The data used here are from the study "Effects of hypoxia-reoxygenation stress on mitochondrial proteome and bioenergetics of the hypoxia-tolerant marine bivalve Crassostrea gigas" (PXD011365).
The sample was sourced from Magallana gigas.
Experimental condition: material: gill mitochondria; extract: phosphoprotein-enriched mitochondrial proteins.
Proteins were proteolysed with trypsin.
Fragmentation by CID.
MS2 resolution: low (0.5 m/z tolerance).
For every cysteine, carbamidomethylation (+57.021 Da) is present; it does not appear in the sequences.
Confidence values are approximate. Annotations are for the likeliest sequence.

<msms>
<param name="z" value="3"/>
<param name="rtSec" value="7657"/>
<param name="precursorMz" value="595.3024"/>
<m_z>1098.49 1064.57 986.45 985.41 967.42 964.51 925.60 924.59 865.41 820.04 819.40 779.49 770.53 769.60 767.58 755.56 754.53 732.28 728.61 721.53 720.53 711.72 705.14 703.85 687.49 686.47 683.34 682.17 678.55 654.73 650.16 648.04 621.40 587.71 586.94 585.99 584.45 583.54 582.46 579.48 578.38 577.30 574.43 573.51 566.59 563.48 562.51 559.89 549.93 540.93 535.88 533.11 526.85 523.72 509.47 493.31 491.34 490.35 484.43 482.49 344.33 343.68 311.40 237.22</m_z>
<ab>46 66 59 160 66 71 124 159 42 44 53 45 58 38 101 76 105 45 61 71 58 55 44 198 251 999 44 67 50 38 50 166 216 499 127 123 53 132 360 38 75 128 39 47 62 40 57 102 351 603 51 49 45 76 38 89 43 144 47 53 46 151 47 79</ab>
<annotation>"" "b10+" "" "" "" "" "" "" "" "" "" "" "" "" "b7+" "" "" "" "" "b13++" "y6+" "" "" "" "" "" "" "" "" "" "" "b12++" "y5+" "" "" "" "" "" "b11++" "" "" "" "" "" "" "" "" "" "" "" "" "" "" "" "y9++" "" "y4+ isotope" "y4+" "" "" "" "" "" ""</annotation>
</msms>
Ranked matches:
1. [-17.0265]-QNGIHSFPSLVMFPAR [fairly high, 90%]
Formula: C82H122N22O21S | Calculated mass: 1782.8876 Da | Precursor mass error: -1.2 ppm | Bonds covered: 5 of 15 | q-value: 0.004 | Neutral mass: 1782.885 Da